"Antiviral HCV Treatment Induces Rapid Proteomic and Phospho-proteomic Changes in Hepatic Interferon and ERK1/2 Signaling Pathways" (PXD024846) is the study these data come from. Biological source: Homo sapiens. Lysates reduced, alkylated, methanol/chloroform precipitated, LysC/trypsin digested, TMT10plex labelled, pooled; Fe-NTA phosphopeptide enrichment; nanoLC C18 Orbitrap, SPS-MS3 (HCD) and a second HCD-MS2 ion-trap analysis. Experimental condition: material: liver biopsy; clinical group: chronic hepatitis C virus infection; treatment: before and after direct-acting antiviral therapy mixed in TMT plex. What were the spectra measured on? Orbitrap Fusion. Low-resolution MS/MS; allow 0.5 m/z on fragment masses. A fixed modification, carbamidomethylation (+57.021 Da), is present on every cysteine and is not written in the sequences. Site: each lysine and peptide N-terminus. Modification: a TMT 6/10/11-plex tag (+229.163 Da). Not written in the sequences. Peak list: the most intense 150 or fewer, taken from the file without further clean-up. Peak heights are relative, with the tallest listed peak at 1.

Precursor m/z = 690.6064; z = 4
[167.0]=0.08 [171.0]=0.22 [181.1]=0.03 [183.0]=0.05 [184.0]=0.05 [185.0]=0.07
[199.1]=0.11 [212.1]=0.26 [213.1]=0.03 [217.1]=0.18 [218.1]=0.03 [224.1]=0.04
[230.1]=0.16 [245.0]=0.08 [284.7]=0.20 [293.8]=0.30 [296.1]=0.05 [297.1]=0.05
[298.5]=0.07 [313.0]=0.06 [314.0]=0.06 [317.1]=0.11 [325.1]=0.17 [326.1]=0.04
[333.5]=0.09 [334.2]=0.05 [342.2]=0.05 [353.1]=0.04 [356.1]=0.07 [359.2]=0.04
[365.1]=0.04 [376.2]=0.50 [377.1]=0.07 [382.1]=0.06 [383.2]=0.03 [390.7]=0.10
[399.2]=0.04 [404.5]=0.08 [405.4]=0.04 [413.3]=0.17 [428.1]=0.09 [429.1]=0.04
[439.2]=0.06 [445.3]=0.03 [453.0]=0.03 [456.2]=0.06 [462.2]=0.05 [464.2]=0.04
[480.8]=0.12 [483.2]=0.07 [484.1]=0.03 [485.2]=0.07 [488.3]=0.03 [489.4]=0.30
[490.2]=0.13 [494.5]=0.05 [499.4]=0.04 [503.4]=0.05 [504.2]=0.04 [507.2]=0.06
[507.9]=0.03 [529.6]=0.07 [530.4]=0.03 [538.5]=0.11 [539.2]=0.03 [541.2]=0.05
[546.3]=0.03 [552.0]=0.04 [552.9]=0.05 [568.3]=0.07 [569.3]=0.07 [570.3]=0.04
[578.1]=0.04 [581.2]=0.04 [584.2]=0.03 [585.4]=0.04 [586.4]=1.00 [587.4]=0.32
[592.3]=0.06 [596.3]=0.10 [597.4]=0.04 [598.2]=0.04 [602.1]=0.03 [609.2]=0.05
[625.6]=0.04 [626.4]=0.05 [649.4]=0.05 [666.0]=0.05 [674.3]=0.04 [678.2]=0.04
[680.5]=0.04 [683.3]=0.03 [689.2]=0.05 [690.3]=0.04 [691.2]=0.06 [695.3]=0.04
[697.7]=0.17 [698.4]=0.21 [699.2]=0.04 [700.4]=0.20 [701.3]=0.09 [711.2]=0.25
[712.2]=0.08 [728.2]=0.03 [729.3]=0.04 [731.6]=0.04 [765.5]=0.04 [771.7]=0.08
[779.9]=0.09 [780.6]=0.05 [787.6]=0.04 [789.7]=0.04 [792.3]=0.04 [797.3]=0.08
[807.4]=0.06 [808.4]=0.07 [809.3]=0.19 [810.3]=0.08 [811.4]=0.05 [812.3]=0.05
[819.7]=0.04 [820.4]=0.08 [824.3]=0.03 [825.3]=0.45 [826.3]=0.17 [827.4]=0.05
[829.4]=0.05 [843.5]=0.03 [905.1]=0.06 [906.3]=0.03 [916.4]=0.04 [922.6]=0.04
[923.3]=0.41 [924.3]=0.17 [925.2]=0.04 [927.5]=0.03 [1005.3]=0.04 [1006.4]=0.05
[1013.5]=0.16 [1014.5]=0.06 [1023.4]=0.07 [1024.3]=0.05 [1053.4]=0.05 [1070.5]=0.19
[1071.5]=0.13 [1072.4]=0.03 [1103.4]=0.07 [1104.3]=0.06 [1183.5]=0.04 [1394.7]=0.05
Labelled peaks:
y2++	245.0
y3++	293.8
b1	317.1
y1	376.2
y1 13C	377.1
b6-H3PO4++	413.3
b3-H3PO4	483.2
b3-H3PO4 13C	484.1
y2	489.4
y2 13C	490.2
b3	581.2
y3	586.4
y3 13C	587.4
b4-H3PO4	596.3
b4-H3PO4 13C	597.4
y11++	698.4
y4	700.4
y4 13C	701.3
b5-H3PO4	711.2
b5-H3PO4 13C	712.2
y12++	771.7
b12-H2O++	779.9
b5	809.3
b5 13C	810.3
y13++	820.4
b6-H3PO4 or b14-H3PO4++	825.3
y5	829.4
y6	916.4
b6	923.3
b6 13C	924.3
y7	1013.5
y7 13C	1014.5
y8	1070.5
y8 13C	1071.5
b8-H2O	1103.4
b8-H2O 13C	1104.3
y11	1394.7
Call: SPS(+79.97)LDNPTPFPNLGPSENPLK
Estimated confidence: moderate
Alternatives: S(+79.97)PSLDNPTPFPNLGPSENPLK (very low)
Protein: Interferon regulatory factor 3 (IRF3, Q14653)
Residues: 173-193
Taxon: Homo sapiens